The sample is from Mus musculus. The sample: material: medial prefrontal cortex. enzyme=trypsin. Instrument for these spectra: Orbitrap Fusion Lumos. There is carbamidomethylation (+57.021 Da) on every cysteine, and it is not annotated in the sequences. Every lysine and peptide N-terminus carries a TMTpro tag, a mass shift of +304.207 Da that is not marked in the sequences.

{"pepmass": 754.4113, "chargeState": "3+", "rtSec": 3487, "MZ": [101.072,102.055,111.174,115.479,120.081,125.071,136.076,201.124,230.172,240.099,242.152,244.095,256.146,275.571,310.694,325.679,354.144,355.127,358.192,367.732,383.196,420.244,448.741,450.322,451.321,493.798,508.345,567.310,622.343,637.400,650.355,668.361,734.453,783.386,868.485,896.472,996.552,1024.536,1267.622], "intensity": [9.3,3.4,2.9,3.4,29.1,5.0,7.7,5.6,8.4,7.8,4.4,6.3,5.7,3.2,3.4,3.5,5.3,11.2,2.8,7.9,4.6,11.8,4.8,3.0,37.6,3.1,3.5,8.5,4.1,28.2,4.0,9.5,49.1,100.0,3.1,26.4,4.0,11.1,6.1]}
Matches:
- DFTDIQQDFLPWK (99%)
Modifications: only the fixed ones; Chemical formula: C94[13C]14H159N19[15N]4O29; Theoretical neutral mass: 2260.2025 Da; Precursor error: +4.2 ppm; Cleavages seen: 10 of 12; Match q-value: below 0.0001; From protein: Metastasis-associated protein MTA1 (Mta1, Q8K4B0); Residues: 306-318; Measured neutral mass: 2260.212 Da; Order taken from the database: Q7-D8, F9-L10
Fragment assignments:
101.072: Q immonium
120.081: F immonium
242.152: IQ internal
244.095: QD internal
310.694: y(2)-NH3++
367.732: y(3)++
420.244: b(1)+
451.321: y(1)+
567.310: b(2)+
637.400: y(2)+
650.355: b(3)-H2O+
668.361: b(3)+
734.453: y(3)+
783.386: b(4)+
896.472: b(5)+
1024.536: b(6)+
1267.622: b(8)+